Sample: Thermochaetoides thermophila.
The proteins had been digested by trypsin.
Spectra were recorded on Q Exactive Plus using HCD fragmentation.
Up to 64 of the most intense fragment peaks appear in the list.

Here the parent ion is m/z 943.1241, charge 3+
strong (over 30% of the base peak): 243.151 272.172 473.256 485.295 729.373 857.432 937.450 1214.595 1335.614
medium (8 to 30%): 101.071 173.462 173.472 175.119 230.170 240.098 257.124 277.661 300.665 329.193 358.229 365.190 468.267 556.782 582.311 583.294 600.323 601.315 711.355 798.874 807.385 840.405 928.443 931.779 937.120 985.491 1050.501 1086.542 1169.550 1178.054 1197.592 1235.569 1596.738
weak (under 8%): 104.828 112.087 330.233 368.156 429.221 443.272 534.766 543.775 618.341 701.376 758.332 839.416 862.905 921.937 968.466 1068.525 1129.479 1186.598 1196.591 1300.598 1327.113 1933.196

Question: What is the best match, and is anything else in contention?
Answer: [+229.1629]-QDQQQQTQPTSSEQQQQN[+0.9840]GRPR (99%)

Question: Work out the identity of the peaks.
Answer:
| m/z | ion |
|---|---|
| 101.071 | imm. Q |
| 112.087 | imm. R-NH3 |
| 175.119 | y1 |
| 230.170 | intact tag |
| 243.151 | y4++ |
| 257.124 | int QQ |
| 272.172 | y2 |
| 300.665 | y5++ |
| 330.233 | a1 |
| 358.229 | b1 |
| 468.267 | y4-NH3 |
| 473.256 | b2 |
| 485.295 | y4 |
| 556.782 | y9++ |
| 600.323 | y5 |
| 601.315 | b3 |
| 701.376 | a4 |
| 729.373 | b4 |
| 798.874 | y14-NH3++ |
| 807.385 | y14++ |
| 839.416 | b5-H2O |
| 840.405 | b5-NH3 |
| 857.432 | b5 |
| 862.905 | y15-NH3++ |
| 921.937 | y16++ |
| 937.120 | prec-H2O+++ |
| 937.450 | prec-NH3+++ |
| 968.466 | b6-NH3 |
| 985.491 | b6 |
| 1068.525 | b7-H2O |
| 1086.542 | b7 |
| 1169.550 | y20-NH3++ |
| 1178.054 | y20++ |
| 1186.598 | a8 |
| 1196.591 | b8-H2O |
| 1214.595 | b8 |
| 1235.569 | y21++ |
| 1327.113 | b21++ |
| 1596.738 | y14-NH3 |

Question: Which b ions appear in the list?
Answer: b1, b2, b3, b4, b5, b6, b7, b8 and b21.

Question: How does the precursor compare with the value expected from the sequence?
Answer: m/z calculated: 943.1221. Resulting error: +2.2 ppm.

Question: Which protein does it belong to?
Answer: Putative calcineurin-binding protein (CTHT_0016020, G0S253, Chaetomium thermophilum), residues 18 to 39.